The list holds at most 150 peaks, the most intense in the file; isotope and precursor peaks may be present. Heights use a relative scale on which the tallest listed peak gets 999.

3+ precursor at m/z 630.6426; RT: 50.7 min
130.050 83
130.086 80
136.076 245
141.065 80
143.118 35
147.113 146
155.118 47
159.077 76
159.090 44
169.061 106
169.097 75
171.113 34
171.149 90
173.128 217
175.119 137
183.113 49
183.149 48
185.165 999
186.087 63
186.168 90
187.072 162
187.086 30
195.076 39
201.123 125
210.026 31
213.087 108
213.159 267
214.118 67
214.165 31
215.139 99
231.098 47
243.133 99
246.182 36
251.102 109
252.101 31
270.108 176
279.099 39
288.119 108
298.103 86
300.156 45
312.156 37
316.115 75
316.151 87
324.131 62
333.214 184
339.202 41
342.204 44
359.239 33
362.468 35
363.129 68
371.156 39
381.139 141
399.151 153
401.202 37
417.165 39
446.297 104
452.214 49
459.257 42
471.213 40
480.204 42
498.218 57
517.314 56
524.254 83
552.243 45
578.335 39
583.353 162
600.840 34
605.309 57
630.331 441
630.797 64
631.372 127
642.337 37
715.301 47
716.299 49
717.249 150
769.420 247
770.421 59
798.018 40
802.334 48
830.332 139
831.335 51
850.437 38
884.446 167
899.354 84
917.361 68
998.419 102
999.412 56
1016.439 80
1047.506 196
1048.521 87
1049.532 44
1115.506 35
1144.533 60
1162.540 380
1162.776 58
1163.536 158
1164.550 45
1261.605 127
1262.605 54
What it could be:
#1 VLEGETVDYDGEHISVK | 0.99
Modifications: none | Intensity explained: 60% | Bond coverage: 12 of 16 | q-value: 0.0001 | Order not fixed by the main ion series: V1-L2, G4-T6, G11-E12
Annotation:
y1	147.113
y2	246.182
y3	333.214
y4	446.297
y5	583.353
y7	769.420
y8	884.446
y9	1047.506
y9^2	524.254
y10	1162.540
y11	1261.605
b2	213.159
b3	342.204
y1-NH3	130.086
y4-NH3^2	215.139
y10-H2O	1144.533
a2	185.165
int. EG-CO	159.077
int. EG-H2O	169.061
int. TV-CO	173.128
int. TV-H2O	183.113
int. EG	187.072
int. TV	201.123
int. ET-H2O	213.087
int. ET	231.098
int. LE	243.133
int. DY-CO	251.102
int. GET-H2O	270.108
int. DY	279.099
int. GET	288.119
int. EGE-H2O	298.103
int. LEG	300.156
int. EGE	316.115
int. TVD	316.151
int. GEH	324.131
Y immonium	136.076
a2 iso1	186.168
b2 iso1	214.165
y7 iso1	770.421
y10 iso1	1163.536
y11 iso1	1262.605

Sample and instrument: enzyme=trypsin. Measured on Q Exactive (HCD).